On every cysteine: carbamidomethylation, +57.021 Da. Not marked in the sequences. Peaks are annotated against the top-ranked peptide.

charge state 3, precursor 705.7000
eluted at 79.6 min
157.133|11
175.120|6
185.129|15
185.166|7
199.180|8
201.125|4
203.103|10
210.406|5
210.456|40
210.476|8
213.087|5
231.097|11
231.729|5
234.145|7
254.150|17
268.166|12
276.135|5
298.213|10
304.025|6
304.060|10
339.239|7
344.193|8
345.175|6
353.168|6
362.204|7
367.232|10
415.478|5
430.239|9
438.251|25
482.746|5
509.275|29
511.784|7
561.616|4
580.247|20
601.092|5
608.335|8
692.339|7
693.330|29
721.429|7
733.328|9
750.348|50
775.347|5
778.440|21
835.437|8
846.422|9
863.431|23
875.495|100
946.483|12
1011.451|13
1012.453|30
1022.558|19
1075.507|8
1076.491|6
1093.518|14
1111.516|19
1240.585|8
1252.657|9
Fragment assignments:
234.145	y2 +SK
362.204	y3 +Q
509.275	y4 +F
608.335	y5 +V
721.429	y6 +L
778.440	y7 +G
875.495	y8 +P
438.251	y8++
1022.558	y9 +F
511.784	y9++
1252.657	y11 +TE
580.247	b6
693.330	b7 +L
750.348	b8 +G
863.431	b9 +I
482.746	b10++ +T
1093.518	b11 +E
1240.585	b12 +F
344.193	y3-H2O
345.175	y3-NH3
733.328	b8-NH3
846.422	b9-NH3
946.483	b10-H2O
1075.507	b11-H2O
1076.491	b11-NH3
835.437	a9
157.133	AL-CO internal
185.129	AL internal
203.103	TE-CO internal
213.087	TE-H2O internal
231.097	TE internal
268.166	PGL internal
276.135	FQ internal
367.232	PGLV internal
Call: GHAENALGITEFPGLVFQSK, very strong, 99%
Calculated monoisotopic mass: 2114.0797 Da; Share of listed intensity explained: 69%; Bonds covered: 13 of 19; Source protein: Protein disulfide-isomerase (pdi, Q9BLM8); Protein positions: 285-304; Protein's organism: Toxoplasma gondii; Order taken from the database: G1-A6, S19-K20

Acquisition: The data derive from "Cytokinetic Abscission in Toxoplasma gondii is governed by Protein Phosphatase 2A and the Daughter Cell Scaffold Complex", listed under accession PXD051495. The sample under study is from Toxoplasma gondii. The protease used was trypsin. Recorded on Q Exactive HF.